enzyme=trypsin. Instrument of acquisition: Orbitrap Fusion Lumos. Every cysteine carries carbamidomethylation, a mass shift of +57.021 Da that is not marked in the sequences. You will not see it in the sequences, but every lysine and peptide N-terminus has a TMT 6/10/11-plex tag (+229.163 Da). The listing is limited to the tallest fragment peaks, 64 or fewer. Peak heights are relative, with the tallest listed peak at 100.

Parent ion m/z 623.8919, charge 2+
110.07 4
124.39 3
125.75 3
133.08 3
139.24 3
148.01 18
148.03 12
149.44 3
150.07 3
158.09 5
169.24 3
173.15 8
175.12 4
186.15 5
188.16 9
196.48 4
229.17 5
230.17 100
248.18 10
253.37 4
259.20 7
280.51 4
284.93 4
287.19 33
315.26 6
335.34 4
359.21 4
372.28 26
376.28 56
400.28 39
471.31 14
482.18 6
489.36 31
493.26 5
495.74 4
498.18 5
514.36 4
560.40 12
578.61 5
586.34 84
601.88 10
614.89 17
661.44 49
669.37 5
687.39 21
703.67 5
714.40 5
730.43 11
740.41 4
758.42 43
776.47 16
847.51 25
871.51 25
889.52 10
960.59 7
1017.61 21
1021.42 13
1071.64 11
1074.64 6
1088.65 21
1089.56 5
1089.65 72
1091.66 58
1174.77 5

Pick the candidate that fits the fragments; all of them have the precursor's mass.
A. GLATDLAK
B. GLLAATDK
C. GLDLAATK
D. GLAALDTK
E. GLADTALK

Which one? E, GLADTALK.

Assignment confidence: 0.99
Fragment matches: 230.17 -> whole tag; 259.20 -> a_1; 287.19 -> b_1; 372.28 -> a_2; 376.28 -> y_1; 400.28 -> b_2; 471.31 -> b_3; 489.36 -> y_2; 560.40 -> y_3; 586.34 -> b_4; 614.89 -> parent-H2O++; 661.44 -> y_4; 669.37 -> b_5-H2O; 687.39 -> b_5; 730.43 -> a_6; 740.41 -> b_6-H2O; 758.42 -> b_6; 776.47 -> y_5; 847.51 -> y_6; 871.51 -> b_7; 960.59 -> y_7